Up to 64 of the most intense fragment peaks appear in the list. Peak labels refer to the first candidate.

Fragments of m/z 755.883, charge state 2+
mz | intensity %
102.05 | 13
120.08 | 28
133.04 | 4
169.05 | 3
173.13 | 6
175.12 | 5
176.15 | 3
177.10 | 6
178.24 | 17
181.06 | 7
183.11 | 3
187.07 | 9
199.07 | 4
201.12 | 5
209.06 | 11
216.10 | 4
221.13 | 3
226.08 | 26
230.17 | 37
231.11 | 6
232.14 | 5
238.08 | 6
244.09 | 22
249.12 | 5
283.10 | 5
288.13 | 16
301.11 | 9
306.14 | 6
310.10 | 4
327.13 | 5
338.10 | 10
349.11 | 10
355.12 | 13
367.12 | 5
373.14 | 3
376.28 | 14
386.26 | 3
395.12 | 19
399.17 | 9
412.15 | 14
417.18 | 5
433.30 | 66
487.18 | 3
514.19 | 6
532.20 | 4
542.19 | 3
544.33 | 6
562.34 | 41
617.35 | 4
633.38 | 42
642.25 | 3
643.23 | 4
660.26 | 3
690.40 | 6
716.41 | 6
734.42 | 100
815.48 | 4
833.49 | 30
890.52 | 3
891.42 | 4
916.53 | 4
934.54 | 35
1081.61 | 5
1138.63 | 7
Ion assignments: 376.28 [y1], 433.30 [y2], 562.34 [y3], 633.38 [y4], 734.42 [y5], 833.49 [y6], 934.54 [y7], 1081.61 [y8], 1138.63 [y9], 244.09 [b2], 373.14 [b3], 544.33 [y3-H2O], 716.41 [y5-H2O], 815.48 [y6-H2O], 916.53 [y7-H2O], 226.08 [b2-H2O], 355.12 [b3-H2O], 412.15 [b4-H2O], 660.26 [b6-H2O], 102.05 [a1], 216.10 [a2], 173.13 [internal-TV-CO], 187.07 [internal-EG], 201.12 [internal-TV], 221.13 [internal-FT-CO], 231.11 [internal-FT-H2O], 249.12 [internal-FT], 283.10 [internal-NEG-H2O], 288.13 [internal-GFT-H2O], 301.11 [internal-NEG], 306.14 [internal-GFT], 120.08 [Imm-F], 230.17 [intact tag]
Sequences that fit:
1) ENEGFTVTAEGK[TMT6plex], probability 0.99
PTMs: a TMT 6/10/11-plex tag on K12
Molecular formula: C62[13C]4H104N15[15N]O24
Intensity explained: 76%
Backbone bonds with an ion: 10 of 11
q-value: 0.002
Measured neutral mass: 1509.751 Da
Stretches of unproven order: E1-N2

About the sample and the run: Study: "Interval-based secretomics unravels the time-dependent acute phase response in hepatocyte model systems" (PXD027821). Sample: Homo sapiens. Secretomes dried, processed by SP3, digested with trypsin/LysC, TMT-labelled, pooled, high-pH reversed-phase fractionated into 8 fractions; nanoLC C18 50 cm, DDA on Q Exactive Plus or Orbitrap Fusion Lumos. The digestion used trypsin.